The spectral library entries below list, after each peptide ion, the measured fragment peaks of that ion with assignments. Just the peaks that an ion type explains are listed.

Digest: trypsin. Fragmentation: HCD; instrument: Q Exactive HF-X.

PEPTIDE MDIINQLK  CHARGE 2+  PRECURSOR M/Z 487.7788
101.073 (8) "Q immonium"
104.055 (100) "M immonium"
129.104 (20) "y1-H2O"
130.088 (13) "y1-NH3"
147.115 (22) "y1"
199.184 (16) "internal II-CO"
219.083 (41) "a2"
227.178 (7) "internal II"
228.138 (8) "internal IN"
242.154 (5) "internal QL"
243.113 (20) "internal NQ"
247.078 (98) "b2"
260.201 (18) "y2"
332.167 (4) "a3"
341.225 (5) "internal IIN"
356.198 (29) "internal INQ"
360.163 (22) "b3"
370.249 (7) "y3-H2O"
371.234 (8) "y3-NH3"
388.261 (9) "y3"
469.285 (16) "internal IINQ"
485.279 (12) "y4-NH3"
502.306 (71) "y4"
598.368 (5) "y5-NH3"
615.392 (90) "y5"
728.478 (67) "y6"
826.487 (5) "y7-NH3"
843.508 (86) "y7"
Chance of being right: 0.99

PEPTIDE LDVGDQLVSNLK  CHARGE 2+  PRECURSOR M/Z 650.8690
129.104 (71) "y1-H2O"
130.088 (44) "y1-NH3"
147.115 (99) "y1"
201.126 (33) "a2"
229.121 (67) "b2"
260.200 (25) "y2"
310.181 (100) "b3-H2O"
461.280 (41) "y4"
560.347 (30) "y5"
673.433 (25) "y6"
973.545 (61) "y9"
Chance of being right: 0.99

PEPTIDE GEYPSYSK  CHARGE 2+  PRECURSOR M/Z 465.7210
102.057 (5) "E immonium"
129.104 (25) "y1-H2O"
136.078 (100) "Y immonium"
147.115 (5) "y1"
159.079 (24) "a2"
187.074 (20) "b2"
234.149 (6) "y2"
291.155 (10) "y5 2+"
372.685 (6) "y6 2+"
397.215 (8) "y3"
484.246 (9) "y4"
563.292 (5) "y5-H2O"
581.303 (53) "y5"
744.367 (21) "y6"
Chance of being right: 0.99